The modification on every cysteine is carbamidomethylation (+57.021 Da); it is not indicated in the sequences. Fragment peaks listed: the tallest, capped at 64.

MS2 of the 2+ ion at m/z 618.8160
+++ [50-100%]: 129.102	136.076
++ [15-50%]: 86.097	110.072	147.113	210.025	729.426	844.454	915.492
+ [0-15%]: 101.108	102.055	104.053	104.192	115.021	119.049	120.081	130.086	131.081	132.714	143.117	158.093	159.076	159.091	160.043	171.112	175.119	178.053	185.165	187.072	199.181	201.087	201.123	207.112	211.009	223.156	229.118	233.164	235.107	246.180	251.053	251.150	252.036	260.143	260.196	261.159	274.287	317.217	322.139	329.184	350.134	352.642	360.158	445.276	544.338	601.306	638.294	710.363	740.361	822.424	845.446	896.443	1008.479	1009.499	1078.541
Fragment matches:
immonium K 101.108
y1-H2O 129.102
y1-NH3 130.086
a2 131.081
immonium Y 136.076
AV-CO internal 143.117
y1 147.113
b2 159.076
AV internal 171.112
AD internal 187.072
AY-CO internal 207.112
AY internal 235.107
y2 246.180
y3 317.217
b3 322.139
YAD internal 350.134
y5 445.276
y6 544.338
y9 729.426
y10 844.454
y11 915.492
y12 1078.541
Best match: SAYADGGAVGAAVK
Est. probability: 0.99
Molecular formula: C53H85N15O19
Precursor mass error: +2.3 ppm
Cleavages seen: 9 of 13

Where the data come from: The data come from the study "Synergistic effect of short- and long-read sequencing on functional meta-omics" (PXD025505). Sample details: organism: human gut metagenome; material: feces; clinical group: healthy; extract: protein fraction from sequential DNA/RNA/protein extraction, in-gel tryptic digest. The proteins were cleaved with trypsin. The data come from Q Exactive HF.